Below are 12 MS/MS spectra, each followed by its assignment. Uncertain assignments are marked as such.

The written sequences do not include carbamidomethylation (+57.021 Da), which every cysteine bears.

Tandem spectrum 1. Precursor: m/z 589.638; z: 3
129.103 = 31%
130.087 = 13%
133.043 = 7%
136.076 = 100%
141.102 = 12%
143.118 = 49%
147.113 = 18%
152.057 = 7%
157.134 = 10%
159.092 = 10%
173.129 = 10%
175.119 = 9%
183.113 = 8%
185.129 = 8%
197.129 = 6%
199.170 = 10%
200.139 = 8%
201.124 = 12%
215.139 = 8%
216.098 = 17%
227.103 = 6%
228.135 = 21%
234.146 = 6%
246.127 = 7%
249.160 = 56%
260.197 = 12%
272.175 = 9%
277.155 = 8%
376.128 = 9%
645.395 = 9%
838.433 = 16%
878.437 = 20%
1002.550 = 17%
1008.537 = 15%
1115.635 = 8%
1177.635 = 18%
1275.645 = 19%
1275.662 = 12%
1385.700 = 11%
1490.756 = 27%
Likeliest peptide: YISQCIDEIKQELK (99%)
Mods: only the fixed ones | Elemental formula: C77H127N19O26S | Matched intensity: 57%
Ions assigned:
mz,ion
136.08,imm Y
249.16,a2
129.10,y1-H2O
1490.76,y12
147.11,y1
1002.55,y8
216.10,internal SQ
130.09,y1-NH3
1275.66,y10
260.20,y2
201.12,internal IS
173.13,internal IS-CO
376.13,internal SQC
645.40,y5
1115.64,y9
277.16,b2
183.11,internal IS-H2O
133.04,imm C(cam)

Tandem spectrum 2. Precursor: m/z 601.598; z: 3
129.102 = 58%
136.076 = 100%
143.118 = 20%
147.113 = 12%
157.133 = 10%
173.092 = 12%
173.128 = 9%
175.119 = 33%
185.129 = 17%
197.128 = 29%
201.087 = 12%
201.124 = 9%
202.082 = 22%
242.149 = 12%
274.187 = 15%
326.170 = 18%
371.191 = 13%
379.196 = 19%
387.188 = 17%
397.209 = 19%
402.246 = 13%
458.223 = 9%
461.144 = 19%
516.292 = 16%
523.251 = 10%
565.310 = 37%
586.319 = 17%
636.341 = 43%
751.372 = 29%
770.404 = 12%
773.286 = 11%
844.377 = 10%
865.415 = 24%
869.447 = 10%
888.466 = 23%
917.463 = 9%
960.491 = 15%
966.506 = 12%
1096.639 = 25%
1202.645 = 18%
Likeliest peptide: CNGEISNYNDAYQVR (99%)
Mods: only the fixed ones | Elemental formula: C74H111N23O28S | Matched intensity: 40%
Ions assigned:
mz,ion
136.08,imm Y
636.34,y5
565.31,y4
175.12,y1
751.37,y6
865.42,y7
461.14,b4
387.19,internal GEIS
274.19,y2
402.25,y3

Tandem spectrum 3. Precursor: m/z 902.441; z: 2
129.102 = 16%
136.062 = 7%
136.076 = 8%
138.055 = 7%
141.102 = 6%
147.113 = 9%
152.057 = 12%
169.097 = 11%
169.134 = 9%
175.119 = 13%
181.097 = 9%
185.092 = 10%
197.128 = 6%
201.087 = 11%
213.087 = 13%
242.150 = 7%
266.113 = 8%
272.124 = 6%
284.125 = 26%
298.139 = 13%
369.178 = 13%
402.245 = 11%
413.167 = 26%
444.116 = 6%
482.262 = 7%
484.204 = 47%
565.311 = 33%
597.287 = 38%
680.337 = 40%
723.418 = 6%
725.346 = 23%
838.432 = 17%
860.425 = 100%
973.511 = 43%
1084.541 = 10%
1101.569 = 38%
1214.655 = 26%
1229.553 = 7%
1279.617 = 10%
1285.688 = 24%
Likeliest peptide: AEAGPVEQQFLQETEK (90%)
Mods: none | Elemental formula: C78H122N20O29 | Matched intensity: 7%
Ions assigned:
mz,ion
129.10,y1-H2O
201.09,b2
1279.62,y10
147.11,y1
272.12,b3

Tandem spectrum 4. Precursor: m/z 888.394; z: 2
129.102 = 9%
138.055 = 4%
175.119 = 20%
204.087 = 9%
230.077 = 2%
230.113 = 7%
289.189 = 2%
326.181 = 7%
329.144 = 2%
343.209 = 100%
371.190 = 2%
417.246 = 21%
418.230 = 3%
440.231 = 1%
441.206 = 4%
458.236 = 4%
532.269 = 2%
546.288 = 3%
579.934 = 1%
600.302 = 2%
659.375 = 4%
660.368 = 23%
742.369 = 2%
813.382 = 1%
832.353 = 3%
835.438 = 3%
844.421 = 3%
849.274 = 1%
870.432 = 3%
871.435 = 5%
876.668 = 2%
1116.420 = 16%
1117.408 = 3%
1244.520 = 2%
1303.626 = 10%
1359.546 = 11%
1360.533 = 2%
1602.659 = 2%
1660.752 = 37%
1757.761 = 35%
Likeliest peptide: DNQDREENDKDLER (99%)
Mods: none | Elemental formula: C68H110N24O32 | Matched intensity: 40%
Ions assigned:
mz,ion
1660.75,y13
660.37,y5
417.25,y3
175.12,y1
1116.42,b9
1359.55,b11
1303.63,y10
871.44,y7-H2O
1244.52,b10
230.08,b2
532.27,y4

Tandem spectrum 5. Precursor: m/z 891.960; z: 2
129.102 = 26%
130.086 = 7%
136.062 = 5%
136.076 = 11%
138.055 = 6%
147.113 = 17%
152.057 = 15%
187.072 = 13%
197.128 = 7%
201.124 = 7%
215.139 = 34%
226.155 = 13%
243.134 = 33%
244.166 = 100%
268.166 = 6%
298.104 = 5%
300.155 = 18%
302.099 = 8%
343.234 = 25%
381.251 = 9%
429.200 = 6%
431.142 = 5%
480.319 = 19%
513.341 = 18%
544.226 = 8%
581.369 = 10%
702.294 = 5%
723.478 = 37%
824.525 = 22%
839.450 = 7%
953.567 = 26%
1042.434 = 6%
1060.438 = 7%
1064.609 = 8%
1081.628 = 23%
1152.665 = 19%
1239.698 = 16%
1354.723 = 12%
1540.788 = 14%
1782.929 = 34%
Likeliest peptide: LEGEDSAQETPIGLVPK (99%)
Mods: none | Elemental formula: C77H127N19O29 | Matched intensity: 85%
Ions assigned:
mz,ion
244.17,y2
723.48,y7
215.14,a2
243.13,b2
953.57,y9
129.10,y1-H2O
343.23,y3
1081.63,y10
824.53,y8
480.32,internal PIGLV
1152.67,y11
300.16,b3
513.34,y5
147.11,y1
1239.70,y12
1540.79,y15
226.16,y2-H2O
187.07,internal EG
1354.72,y13
381.25,internal PIGL
302.10,internal GED
1064.61,y10-NH3
544.23,b5
197.13,internal VP
1060.44,b10
130.09,y1-NH3
429.20,b4
1042.43,b10-H2O
268.17,internal PIG
702.29,b7
431.14,internal EGED

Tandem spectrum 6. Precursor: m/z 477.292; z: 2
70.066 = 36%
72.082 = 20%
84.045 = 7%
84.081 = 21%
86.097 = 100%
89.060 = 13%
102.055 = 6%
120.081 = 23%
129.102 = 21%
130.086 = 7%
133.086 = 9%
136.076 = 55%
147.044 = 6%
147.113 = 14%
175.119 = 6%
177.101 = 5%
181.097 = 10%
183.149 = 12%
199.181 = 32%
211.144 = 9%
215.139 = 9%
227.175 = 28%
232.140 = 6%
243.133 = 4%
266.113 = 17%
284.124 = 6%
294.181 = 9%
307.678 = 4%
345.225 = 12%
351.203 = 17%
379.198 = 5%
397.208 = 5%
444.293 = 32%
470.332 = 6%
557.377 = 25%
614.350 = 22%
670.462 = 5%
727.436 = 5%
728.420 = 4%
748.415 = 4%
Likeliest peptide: EGPLLVLGR (99%)
Mods: none | Elemental formula: C43H76N12O12 | Matched intensity: 58%
Ions assigned:
mz,ion
86.10,imm L/I
70.07,imm P
199.18,internal LL-CO
444.29,y4
227.18,internal LL
557.38,y5
72.08,imm V
266.11,b3-H2O
183.15,internal PL-CO
345.23,y3
211.14,internal PL
84.05,imm E-H2O
232.14,y2
102.06,a1
284.12,b3
175.12,y1
379.20,b4-H2O
397.21,b4
670.46,y6

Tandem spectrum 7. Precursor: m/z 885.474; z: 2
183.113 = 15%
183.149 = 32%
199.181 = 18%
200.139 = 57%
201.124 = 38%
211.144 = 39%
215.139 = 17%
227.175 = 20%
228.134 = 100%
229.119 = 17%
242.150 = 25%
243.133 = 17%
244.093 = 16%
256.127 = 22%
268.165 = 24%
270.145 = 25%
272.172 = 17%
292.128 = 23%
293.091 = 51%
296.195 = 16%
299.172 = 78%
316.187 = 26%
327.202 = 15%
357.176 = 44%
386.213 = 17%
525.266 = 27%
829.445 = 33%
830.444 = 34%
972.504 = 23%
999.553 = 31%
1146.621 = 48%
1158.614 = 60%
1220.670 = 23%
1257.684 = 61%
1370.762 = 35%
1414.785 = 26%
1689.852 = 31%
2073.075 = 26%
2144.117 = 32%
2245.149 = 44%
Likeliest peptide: [Acetyl]-AGVSPAVFGIPDVTLER (90%)
Mods: acetylation on the N-terminus | Elemental formula: C80H128N20O25 | Matched intensity: 21%
Ions assigned:
mz,ion
1146.62,y10
357.18,b4
830.44,y7 isotope
829.45,y7
999.55,y9
525.27,b6
242.15,a3
270.15,b3

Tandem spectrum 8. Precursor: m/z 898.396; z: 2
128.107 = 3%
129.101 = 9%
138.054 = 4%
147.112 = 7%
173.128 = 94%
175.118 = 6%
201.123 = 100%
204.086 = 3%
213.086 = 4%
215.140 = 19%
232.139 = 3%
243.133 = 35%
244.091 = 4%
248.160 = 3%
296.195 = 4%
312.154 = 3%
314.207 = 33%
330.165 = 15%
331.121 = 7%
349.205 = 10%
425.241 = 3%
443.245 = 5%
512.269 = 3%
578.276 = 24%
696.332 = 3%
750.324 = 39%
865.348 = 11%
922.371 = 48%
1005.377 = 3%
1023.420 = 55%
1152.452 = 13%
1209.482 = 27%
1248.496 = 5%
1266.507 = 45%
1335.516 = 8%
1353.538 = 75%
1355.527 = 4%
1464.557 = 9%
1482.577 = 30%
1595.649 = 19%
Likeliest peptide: TVLESGGETGDGDNDTTK (99%)
Mods: none | Elemental formula: C70H114N20O35 | Matched intensity: 96%
Ions assigned:
mz,ion
201.12,b2
173.13,a2
1353.54,y14
1023.42,y10
922.37,y9
1266.51,y13
750.32,y7
243.13,internal LE
314.21,b3
1482.58,y15
1209.48,y12
578.28,y5
215.14,internal LE-CO
1595.65,y16
330.17,internal LES
1152.45,y11
865.35,y8
349.21,y3
129.10,y1-H2O
1464.56,y15-H2O
1335.52,y14-H2O
147.11,y1
331.12,internal NDT
1248.50,y13-H2O
443.25,b4
296.20,b3-H2O
244.09,internal GGE
425.24,b4-H2O
248.16,y2
312.15,internal LES-H2O
512.27,b5-H2O

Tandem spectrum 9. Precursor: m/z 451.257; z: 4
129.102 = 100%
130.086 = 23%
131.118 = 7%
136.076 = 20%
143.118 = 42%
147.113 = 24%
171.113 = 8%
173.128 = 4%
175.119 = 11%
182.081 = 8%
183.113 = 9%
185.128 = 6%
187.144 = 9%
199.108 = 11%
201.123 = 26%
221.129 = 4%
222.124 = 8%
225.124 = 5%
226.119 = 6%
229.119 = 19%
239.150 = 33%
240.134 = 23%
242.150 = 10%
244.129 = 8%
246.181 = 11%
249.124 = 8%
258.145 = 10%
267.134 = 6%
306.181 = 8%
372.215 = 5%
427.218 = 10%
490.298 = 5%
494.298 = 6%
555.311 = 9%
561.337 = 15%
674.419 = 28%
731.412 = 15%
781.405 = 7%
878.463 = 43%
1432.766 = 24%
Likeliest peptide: IQKPTLDKPSAETFVK (90%)
Mods: none | Elemental formula: C82H136N20O25 | Matched intensity: 43%
Ions assigned:
mz,ion
129.10,y1-H2O
878.46,y8
1432.77,y13
147.11,y1
130.09,y1-NH3
246.18,y2
427.22,internal PTLD
242.15,b2
555.31,internal PTLDK
781.41,y7
494.30,y4
225.12,b2-NH3

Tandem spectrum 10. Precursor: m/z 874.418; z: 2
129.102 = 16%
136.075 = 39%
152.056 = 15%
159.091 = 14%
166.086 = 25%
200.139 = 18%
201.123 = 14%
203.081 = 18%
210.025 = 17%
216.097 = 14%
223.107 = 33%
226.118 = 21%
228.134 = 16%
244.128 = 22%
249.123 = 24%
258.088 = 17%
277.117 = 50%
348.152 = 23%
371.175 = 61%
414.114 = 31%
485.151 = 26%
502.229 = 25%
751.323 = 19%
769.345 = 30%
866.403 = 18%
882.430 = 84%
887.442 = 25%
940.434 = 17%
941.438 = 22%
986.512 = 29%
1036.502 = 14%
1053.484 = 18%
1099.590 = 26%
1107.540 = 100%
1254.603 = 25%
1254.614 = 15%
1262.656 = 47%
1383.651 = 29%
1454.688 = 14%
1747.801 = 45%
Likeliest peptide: QAWMFSSFLERAFQ (60%) or anything else (40%)
Ions assigned:
mz,ion
277.12,y2-NH3
1383.65,b11
348.15,y3-NH3
751.32,b6
1454.69,b12
159.09,imm W

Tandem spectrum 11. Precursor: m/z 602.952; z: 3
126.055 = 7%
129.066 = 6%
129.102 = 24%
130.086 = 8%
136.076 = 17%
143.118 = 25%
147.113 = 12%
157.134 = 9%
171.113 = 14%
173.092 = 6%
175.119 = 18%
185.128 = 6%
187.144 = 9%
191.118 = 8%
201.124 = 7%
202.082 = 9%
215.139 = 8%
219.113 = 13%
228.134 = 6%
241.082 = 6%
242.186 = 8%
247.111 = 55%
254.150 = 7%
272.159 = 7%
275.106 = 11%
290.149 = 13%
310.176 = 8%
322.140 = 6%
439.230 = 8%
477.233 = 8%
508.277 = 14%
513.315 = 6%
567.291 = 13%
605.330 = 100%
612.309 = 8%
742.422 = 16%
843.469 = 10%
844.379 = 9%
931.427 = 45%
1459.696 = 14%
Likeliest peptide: VATLNSEEENDPPTYK (90%)
Mods: none | Elemental formula: C77H119N19O31 | Matched intensity: 40%
Ions assigned:
mz,ion
605.33,y5
143.12,a2
129.10,y1-H2O
136.08,imm Y
508.28,y4
171.11,b2
147.11,y1
130.09,y1-NH3
310.18,y2
272.16,b3
254.15,b3-H2O

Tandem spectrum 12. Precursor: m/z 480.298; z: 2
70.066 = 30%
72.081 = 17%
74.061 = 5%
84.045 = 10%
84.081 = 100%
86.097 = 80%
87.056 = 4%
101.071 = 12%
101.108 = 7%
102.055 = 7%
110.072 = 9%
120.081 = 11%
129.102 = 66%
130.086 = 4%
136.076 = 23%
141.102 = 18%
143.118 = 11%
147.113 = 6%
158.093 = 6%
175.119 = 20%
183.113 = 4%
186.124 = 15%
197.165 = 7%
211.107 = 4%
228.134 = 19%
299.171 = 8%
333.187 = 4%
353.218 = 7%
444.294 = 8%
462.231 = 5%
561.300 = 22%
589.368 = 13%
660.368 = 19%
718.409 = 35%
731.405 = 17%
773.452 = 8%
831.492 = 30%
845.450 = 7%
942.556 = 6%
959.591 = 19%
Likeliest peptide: KLESTLIR (99%)
Mods: none | Elemental formula: C42H78N12O13 | Matched intensity: 48%
Ions assigned:
mz,ion
84.08,imm K-NH3
86.10,imm L/I
718.41,y6
831.49,y7
175.12,y1
959.59,parent
589.37,y5
84.05,imm E-H2O
353.22,b3-H2O
102.06,imm E
101.11,a1
158.09,y1-NH3
74.06,imm T

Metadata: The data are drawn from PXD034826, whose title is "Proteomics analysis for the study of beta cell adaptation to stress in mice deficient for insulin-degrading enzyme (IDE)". The sample derives from Mus musculus. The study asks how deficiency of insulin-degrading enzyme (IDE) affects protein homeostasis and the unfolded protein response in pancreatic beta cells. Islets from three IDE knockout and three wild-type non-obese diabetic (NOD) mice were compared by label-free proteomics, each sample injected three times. The sample was digested using trypsin. Spectra were acquired on timsTOF. Note that fragments of known charge are reported as if singly charged.